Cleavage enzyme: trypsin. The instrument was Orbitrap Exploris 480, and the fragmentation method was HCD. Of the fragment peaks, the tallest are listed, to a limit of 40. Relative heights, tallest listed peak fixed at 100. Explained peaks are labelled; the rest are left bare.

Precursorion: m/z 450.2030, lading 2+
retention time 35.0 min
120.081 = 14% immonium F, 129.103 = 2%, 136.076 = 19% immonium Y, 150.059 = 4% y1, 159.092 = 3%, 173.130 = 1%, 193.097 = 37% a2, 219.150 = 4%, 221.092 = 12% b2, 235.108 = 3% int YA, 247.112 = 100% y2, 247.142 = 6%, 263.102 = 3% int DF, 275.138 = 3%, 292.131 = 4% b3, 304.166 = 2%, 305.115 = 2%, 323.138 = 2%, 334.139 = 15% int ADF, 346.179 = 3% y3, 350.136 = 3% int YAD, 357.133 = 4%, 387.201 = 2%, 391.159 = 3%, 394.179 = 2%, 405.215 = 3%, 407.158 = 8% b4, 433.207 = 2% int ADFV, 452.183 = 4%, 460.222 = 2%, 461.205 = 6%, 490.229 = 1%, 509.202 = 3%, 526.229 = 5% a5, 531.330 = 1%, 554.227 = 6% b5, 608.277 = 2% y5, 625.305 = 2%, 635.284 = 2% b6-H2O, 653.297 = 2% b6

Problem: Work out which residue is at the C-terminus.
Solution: That is methionine (M).

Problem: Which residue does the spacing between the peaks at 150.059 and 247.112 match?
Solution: A residue mass of 97.053, that of proline (P), matches the observed gap of 97.053.

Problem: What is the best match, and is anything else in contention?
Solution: GYADFVPM, probability 99%

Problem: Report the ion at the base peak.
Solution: The m/z 247.112 peak is y2, meaning the last 2 residues (PM), charge 1+.

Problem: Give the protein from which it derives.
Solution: Dissimilatory adenylylsulfate reductase beta subunit (SAMN02745218_02690, A0A1M5D1G5, Desulfofundulus australicus), residues 66 to 73.

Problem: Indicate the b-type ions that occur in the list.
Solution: b2, b3, b4, b5 and b6.

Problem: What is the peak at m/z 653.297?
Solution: Peak m/z 653.297 -> b6: the first 6 residues (GYADFV), charge 1+.